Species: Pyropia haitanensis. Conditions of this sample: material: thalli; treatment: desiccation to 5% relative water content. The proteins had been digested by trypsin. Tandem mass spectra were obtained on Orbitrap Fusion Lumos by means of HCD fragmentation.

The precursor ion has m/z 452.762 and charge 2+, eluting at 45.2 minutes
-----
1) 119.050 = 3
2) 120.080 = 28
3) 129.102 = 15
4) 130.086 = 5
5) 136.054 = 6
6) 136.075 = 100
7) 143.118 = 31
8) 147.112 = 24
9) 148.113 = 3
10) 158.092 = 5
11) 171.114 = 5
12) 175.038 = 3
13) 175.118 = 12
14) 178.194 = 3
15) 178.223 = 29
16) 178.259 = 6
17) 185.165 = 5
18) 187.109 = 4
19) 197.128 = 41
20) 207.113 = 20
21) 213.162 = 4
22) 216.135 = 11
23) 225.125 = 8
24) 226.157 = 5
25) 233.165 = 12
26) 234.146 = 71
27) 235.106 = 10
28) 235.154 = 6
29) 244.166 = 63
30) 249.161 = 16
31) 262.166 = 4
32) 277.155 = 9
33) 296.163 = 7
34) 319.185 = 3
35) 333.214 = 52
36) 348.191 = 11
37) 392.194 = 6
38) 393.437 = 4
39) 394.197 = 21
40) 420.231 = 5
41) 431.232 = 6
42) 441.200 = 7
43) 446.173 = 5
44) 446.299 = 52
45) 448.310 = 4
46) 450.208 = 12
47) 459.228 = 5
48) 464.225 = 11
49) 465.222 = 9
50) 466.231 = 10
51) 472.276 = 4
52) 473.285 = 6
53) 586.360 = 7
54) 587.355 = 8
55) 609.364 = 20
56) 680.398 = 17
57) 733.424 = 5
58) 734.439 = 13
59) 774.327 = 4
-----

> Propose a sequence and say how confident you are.
(-17.03)-QLAYIVSK
Match confidence: 0.99

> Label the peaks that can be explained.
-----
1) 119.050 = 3 ?
2) 120.080 = 28 ?
3) 129.102 = 15 y1-H2O
4) 130.086 = 5 y1-NH3
5) 136.054 = 6 ?
6) 136.075 = 100 immonium Y
7) 143.118 = 31 ?
8) 147.112 = 24 y1
9) 148.113 = 3 ?
10) 158.092 = 5 ?
11) 171.114 = 5 ?
12) 175.038 = 3 ?
13) 175.118 = 12 ?
14) 178.194 = 3 ?
15) 178.223 = 29 ?
16) 178.259 = 6 ?
17) 185.165 = 5 int IV-CO
18) 187.109 = 4 int VS
19) 197.128 = 41 a2
20) 207.113 = 20 b2-H2O
21) 213.162 = 4 int IV
22) 216.135 = 11 y2-H2O
23) 225.125 = 8 b2
24) 226.157 = 5 ?
25) 233.165 = 12 ?
26) 234.146 = 71 y2
27) 235.106 = 10 ?
28) 235.154 = 6 ?
29) 244.166 = 63 ?
30) 249.161 = 16 int YI-CO
31) 262.166 = 4 ?
32) 277.155 = 9 int YI
33) 296.163 = 7 b3
34) 319.185 = 3 ?
35) 333.214 = 52 y3
36) 348.191 = 11 int LAY
37) 392.194 = 6 ?
38) 393.437 = 4 ?
39) 394.197 = 21 ?
40) 420.231 = 5 ?
41) 431.232 = 6 a4
42) 441.200 = 7 ?
43) 446.173 = 5 ?
44) 446.299 = 52 y4
45) 448.310 = 4 ?
46) 450.208 = 12 ?
47) 459.228 = 5 b4
48) 464.225 = 11 ?
49) 465.222 = 9 ?
50) 466.231 = 10 ?
51) 472.276 = 4 ?
52) 473.285 = 6 ?
53) 586.360 = 7 ?
54) 587.355 = 8 ?
55) 609.364 = 20 y5
56) 680.398 = 17 y6
57) 733.424 = 5 ?
58) 734.439 = 13 ?
59) 774.327 = 4 ?
-----